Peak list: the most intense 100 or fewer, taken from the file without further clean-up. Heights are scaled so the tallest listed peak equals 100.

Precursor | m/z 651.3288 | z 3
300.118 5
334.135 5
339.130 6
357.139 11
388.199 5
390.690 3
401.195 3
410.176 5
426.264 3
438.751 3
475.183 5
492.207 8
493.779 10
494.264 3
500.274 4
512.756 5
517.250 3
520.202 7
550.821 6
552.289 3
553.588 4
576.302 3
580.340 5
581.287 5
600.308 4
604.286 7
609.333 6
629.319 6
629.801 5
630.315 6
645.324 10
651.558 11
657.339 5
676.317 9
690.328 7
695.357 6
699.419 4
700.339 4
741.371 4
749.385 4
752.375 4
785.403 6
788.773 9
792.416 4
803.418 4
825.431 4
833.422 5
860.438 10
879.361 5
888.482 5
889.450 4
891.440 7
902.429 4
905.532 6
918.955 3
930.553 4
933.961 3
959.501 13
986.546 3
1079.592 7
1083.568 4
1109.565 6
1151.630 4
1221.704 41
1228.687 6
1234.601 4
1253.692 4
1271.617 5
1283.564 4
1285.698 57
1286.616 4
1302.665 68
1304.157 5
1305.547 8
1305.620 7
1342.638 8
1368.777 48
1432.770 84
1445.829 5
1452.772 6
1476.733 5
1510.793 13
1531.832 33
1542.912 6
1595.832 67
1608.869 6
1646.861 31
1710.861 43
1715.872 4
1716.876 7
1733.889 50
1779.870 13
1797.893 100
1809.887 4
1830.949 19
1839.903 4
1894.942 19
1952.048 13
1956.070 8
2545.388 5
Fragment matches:
- 986.55: y8
- 493.78: y8(2+)
- 1228.69: y10 +EI
- 1285.70: y11 +G
- 1432.77: y12 +F
- 1595.83: y13 +Y
- 1710.86: y14 +D
- 1797.89: y15 +S
- 1894.94: y16 +P
- 357.14: b4
- 520.20: b5 +Y
- 785.40: y6-NH3
- 1221.70: y11-CH4SO
- 1368.78: y12-CH4SO
- 1531.83: y13-CH4SO
- 1646.86: y14-CH4SO
- 1733.89: y15-CH4SO
- 1779.87: y15-H2O
- 1830.95: y16-CH4SO
- 339.13: b4-H2O
- 492.21: a5
- 645.32: precursor-H2O(3+)
- 300.12: internal PSD
Leading candidate: GPSDYFGEIALLM(ox)NRPR (0.95)
PTMs: oxidation on M13; Calculated mass: 1950.9622 Da; Mass error: +1.2 ppm; Explained intensity: 59%; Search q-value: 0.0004; Protein match: cAMP-dependent protein kinase type I-alpha regulatory subunit (Prkar1a, Q9DBC7); Protein positions: 319-335; Precursor neutral mass: 1950.965 Da; Termini: one end was not made by the enzyme

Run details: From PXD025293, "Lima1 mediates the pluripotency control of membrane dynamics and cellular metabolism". The biological source of the sample is Mus musculus. The sample: treatment: proximity-dependent biotinylation of Lima1 interactors; extract: anti-biotin antibody enrichment of biotinylated peptides. Digestion: trypsin. Mass spectrometer used: timsTOF Pro. Fragment m/z values are singly charged equivalents where a charge could be assigned, and as recorded otherwise.